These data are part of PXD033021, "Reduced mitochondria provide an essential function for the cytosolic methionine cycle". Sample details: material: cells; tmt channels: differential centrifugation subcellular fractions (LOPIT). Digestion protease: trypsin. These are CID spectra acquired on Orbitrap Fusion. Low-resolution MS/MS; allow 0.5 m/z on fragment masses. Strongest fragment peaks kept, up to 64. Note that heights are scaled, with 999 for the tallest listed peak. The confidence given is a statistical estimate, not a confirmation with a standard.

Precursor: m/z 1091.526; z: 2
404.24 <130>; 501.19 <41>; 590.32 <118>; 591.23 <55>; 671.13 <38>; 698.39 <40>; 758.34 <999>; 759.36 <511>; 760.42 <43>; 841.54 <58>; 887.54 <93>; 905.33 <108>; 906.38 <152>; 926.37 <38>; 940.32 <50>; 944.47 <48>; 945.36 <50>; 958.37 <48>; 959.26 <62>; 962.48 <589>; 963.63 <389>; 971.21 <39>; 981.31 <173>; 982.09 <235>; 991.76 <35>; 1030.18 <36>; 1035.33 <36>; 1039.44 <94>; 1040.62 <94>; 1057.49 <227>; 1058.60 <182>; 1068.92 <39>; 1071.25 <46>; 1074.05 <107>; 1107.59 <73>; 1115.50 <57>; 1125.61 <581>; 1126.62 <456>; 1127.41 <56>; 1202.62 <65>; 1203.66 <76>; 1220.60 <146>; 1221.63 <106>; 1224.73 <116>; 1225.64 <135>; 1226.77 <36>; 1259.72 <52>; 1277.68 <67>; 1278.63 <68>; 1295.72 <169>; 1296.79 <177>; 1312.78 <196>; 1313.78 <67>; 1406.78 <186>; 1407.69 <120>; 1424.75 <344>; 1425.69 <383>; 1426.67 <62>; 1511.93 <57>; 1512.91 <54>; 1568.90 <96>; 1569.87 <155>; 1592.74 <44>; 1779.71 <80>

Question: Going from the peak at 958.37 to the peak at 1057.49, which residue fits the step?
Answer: With a residue mass of 99.07, valine (V) matches the gap of 99.12.

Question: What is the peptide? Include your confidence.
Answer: IEEELGSEAVYGFPAWTQR
Estimated confidence: 99%

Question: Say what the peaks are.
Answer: [(404.24, "y3"), (501.19, "b4"), (590.32, "y4"), (591.23, "y4 isotope"), (758.34, "b7 or y6"), (841.54, "y15^2"), (887.54, "b8 or y7-H2O"), (906.38, "y16^2"), (944.47, "y8-H2O"), (958.37, "b9"), (962.48, "y8"), (963.63, "y8 isotope"), (1039.44, "b10-H2O"), (1057.49, "b10"), (1058.60, "b10 isotope"), (1107.59, "y9-H2O"), (1125.61, "y9"), (1126.62, "y9 isotope"), (1202.62, "b11-H2O"), (1220.60, "b11"), (1221.63, "b11 isotope"), (1224.73, "y10"), (1259.72, "b12-H2O"), (1278.63, "y11-NH3"), (1295.72, "y11"), (1406.78, "y12-H2O or b13-H2O"), (1424.75, "y12"), (1425.69, "y12 isotope"), (1568.90, "y14"), (1592.74, "b15")]

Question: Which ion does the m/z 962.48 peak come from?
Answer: m/z 962.48 corresponds to y8, i.e. the last 8 residues (GFPAWTQR), charge 1+.